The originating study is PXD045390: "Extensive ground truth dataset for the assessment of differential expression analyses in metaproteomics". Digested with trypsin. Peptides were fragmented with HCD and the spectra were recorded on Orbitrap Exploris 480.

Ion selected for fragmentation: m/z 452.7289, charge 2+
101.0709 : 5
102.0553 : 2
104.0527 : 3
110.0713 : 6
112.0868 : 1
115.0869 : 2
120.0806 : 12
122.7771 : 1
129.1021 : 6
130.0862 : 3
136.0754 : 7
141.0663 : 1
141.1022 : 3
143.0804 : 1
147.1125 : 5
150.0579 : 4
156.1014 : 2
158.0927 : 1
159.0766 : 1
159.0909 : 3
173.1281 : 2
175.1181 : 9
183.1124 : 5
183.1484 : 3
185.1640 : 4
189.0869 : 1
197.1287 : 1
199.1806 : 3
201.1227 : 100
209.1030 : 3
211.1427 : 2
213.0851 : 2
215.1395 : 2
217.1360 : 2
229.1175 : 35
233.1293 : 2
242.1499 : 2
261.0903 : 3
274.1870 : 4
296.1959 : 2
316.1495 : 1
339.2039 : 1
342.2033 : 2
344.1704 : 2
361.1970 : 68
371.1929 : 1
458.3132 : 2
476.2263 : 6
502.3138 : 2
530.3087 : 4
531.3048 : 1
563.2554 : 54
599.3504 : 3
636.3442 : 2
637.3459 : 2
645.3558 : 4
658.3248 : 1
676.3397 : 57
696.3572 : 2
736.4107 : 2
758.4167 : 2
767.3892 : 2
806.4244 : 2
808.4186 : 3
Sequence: DLISDWR (95%)
Mods: none | Formula: C40H61N11O13 | Theoretical neutral mass: 903.4450 Da | Precursor mass error: -2.0 ppm | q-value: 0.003 | Measured neutral mass: 903.443 Da
Peak assignments:
112.09 → Imm-R-NH3
158.09 → y(1)-NH3
159.09 → Imm-W
175.12 → y(1)
201.12 → a(2)
229.12 → b(2)
316.15 → ISD internal
342.20 → b(3)
344.17 → y(2)-NH3
361.20 → y(2)
476.23 → y(3)
563.26 → y(4)
658.32 → y(5)-H2O
676.34 → y(5)